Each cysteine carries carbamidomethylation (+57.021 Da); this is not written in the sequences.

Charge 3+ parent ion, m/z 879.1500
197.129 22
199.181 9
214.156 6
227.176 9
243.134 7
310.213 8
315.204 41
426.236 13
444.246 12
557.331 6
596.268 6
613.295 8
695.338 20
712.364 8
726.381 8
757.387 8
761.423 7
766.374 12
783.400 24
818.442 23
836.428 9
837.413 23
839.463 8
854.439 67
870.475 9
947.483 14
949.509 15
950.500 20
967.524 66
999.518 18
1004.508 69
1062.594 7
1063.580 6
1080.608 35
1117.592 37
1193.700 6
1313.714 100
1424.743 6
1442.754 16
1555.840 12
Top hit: QIGAENVAAIIIEPVLGEGGFIEPAK - confident
Formula: C120H195N29O37 | Theoretical neutral mass: 2634.4269 Da | Mass error: +0.5 ppm | Share of listed intensity explained: 94% | Bonds covered: 16 of 25 | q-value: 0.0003 | From protein: (S)-3-amino-2-methylpropionate transaminase (gabT, A0ABY3YZA6) | Position in protein: 220-245 | Protein's organism: Streptomyces rimosus | Order not shown by the fragments: Q1-N6, P14-V15, G20-F21, P24-K26
Assigned peaks:
internal PV 197.129
internal II-CO 199.181
a2 214.156
internal II 227.176
internal IE 243.134
internal PVL 310.213
y3 315.204
y4-H2O 426.236
y4 444.246
y5 557.331
b6-NH3 596.268
b6 613.295
b7-NH3 695.338
b7 712.364
y7 761.423
b8-NH3 766.374
b8 783.400
y8 818.442
b9-H2O 836.428
b9-NH3 837.413
b9 854.439
y9 947.483
b10-H2O 949.509
b10-NH3 950.500
b10 967.524
y10 1004.508
b11-H2O 1062.594
b11-NH3 1063.580
b11 1080.608
y11 1117.592
b12 1193.700
y13 1313.714
y14-H2O 1424.743
y14 1442.754
y15 1555.840

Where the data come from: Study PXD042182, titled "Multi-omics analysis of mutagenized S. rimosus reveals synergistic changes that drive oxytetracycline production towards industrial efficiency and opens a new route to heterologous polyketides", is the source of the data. Sample organism: Streptomyces rimosus subsp. rimosus. Sample details: material: cells. Cleaved with trypsin. Instrument | Q Exactive HF. Multiply charged fragments may be listed at their singly charged m/z, since the data were charge-deconvoluted.